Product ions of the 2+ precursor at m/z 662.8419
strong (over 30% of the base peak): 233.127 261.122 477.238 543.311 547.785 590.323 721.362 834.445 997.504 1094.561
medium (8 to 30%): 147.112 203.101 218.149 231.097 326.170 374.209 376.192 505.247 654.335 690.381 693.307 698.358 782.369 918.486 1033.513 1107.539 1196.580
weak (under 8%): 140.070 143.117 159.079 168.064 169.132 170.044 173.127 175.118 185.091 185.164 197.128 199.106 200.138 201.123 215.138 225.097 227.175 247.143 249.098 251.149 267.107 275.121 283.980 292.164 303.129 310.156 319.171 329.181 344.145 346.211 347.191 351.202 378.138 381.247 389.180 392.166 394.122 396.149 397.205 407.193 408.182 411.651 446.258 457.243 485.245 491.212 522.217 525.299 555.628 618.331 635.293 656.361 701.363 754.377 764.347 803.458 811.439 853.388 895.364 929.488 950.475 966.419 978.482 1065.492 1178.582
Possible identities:
  KYDDLFPVEAK (99%)
Modified residues: none | Monoisotopic mass: 1323.6711 Da | Error: -1.4 ppm | Cleavages seen: 10 of 10 | Measured neutral mass: 1323.669 Da
Peaks accounted for: 147.112 -> y1, 218.149 -> y2, 347.191 -> y3, 446.258 -> y4, 543.311 -> y5, 690.381 -> y6, 803.458 -> y7, 918.486 -> y8, 1033.513 -> y9, 1196.580 -> y10, 292.164 -> b2, 407.193 -> b3, 522.217 -> b4, 635.293 -> b5, 782.369 -> b6, 978.482 -> b8, 1107.539 -> b9, 1178.582 -> b10, 200.138 -> y2-H2O, 201.123 -> y2-NH3, 329.181 -> y3-H2O, 525.299 -> y5-H2O, 389.180 -> b3-H2O, 764.347 -> b6-H2O, 754.377 -> a6, 654.335 -> p-NH3^2+, 326.170 -> int PVE, 344.145 -> int DDL, 394.122 -> int YDD, 397.205 -> int PVEA
Probably co-isolated: TEPYIMITGSGR, charge 2, m/z 662.83; its peaks: 175.118 -> y1, 231.097 -> b2, 319.171 -> y3, 376.192 -> y4, 477.238 -> y5, 491.212 -> b4, 590.323 -> y6, 721.362 -> y7, 834.445 -> y8, 997.504 -> y9, 1094.561 -> y10

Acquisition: Organism: Arabidopsis thaliana. Recorded for this sample: material: cell suspension culture; extract: GSrhino affinity purification, on-bead digest. The sample was digested using trypsin. Instrument | Q Exactive.